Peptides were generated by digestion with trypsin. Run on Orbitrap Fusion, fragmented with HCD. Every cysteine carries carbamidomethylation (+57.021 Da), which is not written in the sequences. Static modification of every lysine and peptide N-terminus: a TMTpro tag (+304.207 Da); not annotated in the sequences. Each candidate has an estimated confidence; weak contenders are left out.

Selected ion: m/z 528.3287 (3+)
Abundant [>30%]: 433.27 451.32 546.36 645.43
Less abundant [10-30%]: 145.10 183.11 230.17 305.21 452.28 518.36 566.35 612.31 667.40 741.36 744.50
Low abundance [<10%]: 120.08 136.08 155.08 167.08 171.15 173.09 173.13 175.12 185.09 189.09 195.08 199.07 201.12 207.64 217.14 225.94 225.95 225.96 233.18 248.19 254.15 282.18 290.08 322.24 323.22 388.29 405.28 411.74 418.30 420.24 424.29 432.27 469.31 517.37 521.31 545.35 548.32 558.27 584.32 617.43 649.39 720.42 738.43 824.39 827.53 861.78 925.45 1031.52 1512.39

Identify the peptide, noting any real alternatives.
#1 QLVVTATDK (confident, 99%)

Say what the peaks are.
145.10 is internal TA-CO | 155.08 is internal TA-H2O | 173.09 is internal TA | 173.13 is internal VT-CO | 183.11 is internal VT-H2O | 201.12 is internal VT | 305.21 is tag ion | 405.28 is a(1) | 420.24 is y(5)++ | 433.27 is b(1) | 451.32 is y(1) | 518.36 is a(2) | 546.36 is b(2) | 566.35 is y(2) | 617.43 is a(3) | 645.43 is b(3) | 649.39 is y(3)-H2O | 667.40 is y(3) | 720.42 is y(4)-H2O | 738.43 is y(4) | 744.50 is b(4) | 827.53 is b(5)-H2O

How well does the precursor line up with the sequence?
The expected m/z is 528.3268, making the error +3.5 ppm.

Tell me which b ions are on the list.
b1, b2, b3 and b4.

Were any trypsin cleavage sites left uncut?
Missed cleavages: none.

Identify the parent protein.
Rho GTPase-activating protein 5 (Arhgap5, A6HBI5), residues 267 to 275.